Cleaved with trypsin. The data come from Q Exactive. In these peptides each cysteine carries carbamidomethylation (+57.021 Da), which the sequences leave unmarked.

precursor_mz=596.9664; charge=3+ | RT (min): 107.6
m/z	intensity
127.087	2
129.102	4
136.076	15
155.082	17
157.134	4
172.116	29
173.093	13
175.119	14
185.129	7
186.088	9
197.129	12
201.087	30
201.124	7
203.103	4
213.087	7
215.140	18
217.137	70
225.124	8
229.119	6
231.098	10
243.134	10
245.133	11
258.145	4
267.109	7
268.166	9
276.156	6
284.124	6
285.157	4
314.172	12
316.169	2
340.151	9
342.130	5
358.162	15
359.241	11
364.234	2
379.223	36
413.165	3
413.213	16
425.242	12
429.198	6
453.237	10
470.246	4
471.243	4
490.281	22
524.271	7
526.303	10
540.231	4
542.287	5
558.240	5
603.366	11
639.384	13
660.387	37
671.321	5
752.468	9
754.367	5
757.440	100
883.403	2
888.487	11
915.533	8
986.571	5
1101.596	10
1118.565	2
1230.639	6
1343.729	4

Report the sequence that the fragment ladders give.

Neutral precursor mass: 1787.877 Da, from m/z 596.9664 at charge 3+.

The y-ion series, read from the C-terminus, with a start of 19.018 (water plus a proton):
y1 175.119: +156.101 = R
y3 359.241: +184.122 = possibly A + L/I
y4 490.281: +131.040 = M
y5 603.366: +113.085 = L/I
y6 660.387: +57.021 = G
y7 757.440: +97.053 = P
y8 888.487: +131.047 = M
y10 1118.565: +230.078 = possibly E + T
MH+ - last y ion: 670.32 = residues left unassigned

Beginning at a proton (1.007), read the b ions from the N-terminus:
b2 243.134: +242.127 = possibly E + L/I, or K + N
b3 358.162: +115.028 = D
b4 471.243: +113.081 = L/I
b5 542.287: +71.044 = A
b6 671.321: +129.034 = E

Putting the steps together: [242.127 Da]DLAE[230.078 Da]MPGLM[184.122 Da]R. This is not a full sequence. Any L could be I.

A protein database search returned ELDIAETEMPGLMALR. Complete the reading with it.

242.127 Da is EL, whose residues add up to 242.127.
230.078 Da is TE, whose residues add up to 230.090.
184.122 Da is AL, whose residues add up to 184.121.
The whole peptide comes to 1787.880 Da, against 1787.877 measured.

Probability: 99%
Fragment annotation: int(PG-CO) = 127.087, int(PG) = 155.082, int(IA-CO) = 157.134, int(AE-CO) = 173.093, y1 = 175.119, int(IA) = 185.129, int(AE) = 201.087, int(LD-CO) = 201.124, int(ET-CO) = 203.103, int(ET-H2O) = 213.087, a2 = 215.140, b2-H2O = 225.124, int(LD) = 229.119, int(ET) = 231.098, b2 = 243.134, int(PGL) = 268.166, int(IAE) = 314.172, b3-H2O = 340.151, b3 = 358.162, y3 = 359.241, y7 2+ = 379.223, int(DIAE) = 429.198, b4-H2O = 453.237, int(PGLMA) = 470.246, b4 = 471.243, y4 = 490.281, b5-H2O = 524.271, b5 = 542.287, y5 = 603.366, y6 = 660.387, b6 = 671.321, b7-H2O = 754.367, y7 = 757.440, b8-H2O = 883.403, y8 = 888.487, y10 = 1118.565
Probable second peptide in the scan: MIAELEDAYILLHEK/3 at m/z 596.65, with b2 = 245.133, y2 = 276.156, b3 = 316.169, y3 = 413.213, y5 = 639.384, y6 = 752.468, y7 = 915.533, y8 = 986.571, y9 = 1101.596, y10 = 1230.639, y11 = 1343.729